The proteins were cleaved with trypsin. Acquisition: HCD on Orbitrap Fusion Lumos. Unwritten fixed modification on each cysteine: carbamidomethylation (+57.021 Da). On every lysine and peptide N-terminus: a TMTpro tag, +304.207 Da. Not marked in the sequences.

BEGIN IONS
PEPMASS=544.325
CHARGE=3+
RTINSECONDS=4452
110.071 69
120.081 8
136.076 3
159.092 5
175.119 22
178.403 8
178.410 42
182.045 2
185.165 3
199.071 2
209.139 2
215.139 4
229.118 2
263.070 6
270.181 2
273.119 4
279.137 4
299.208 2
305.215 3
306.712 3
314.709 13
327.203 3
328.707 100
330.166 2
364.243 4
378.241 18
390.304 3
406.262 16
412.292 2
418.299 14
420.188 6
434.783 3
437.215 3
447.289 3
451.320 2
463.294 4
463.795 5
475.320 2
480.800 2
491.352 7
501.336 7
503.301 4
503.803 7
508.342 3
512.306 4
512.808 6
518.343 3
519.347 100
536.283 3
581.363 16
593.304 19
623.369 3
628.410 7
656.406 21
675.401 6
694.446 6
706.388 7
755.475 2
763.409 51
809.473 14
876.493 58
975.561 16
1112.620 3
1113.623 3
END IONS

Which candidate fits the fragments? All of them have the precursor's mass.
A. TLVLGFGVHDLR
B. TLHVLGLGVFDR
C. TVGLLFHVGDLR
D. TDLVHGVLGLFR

Pick B, TLHVLGLGVFDR.

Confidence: 0.99
Peak annotations: 110.071 is H immonium, 120.081 is F immonium, 175.119 is y1, 270.181 is VLG internal, 273.119 is y2-17, 305.215 is whole tag, 327.203 is GLGV internal, 328.707 is b3(2+), 378.241 is b4(2+), 406.262 is b1, 420.188 is y3-17, 434.783 is b5(2+), 437.215 is y3, 463.294 is b6(2+), 463.795 is b6(2+)+i, 491.352 is a2, 501.336 is b2-18, 519.347 is b2, 536.283 is y4, 593.304 is y5, 628.410 is a3, 656.406 is b3, 706.388 is y6, 755.475 is b4, 763.409 is y7, 876.493 is y8, 975.561 is y9, 1112.620 is y10, 1113.623 is y10+i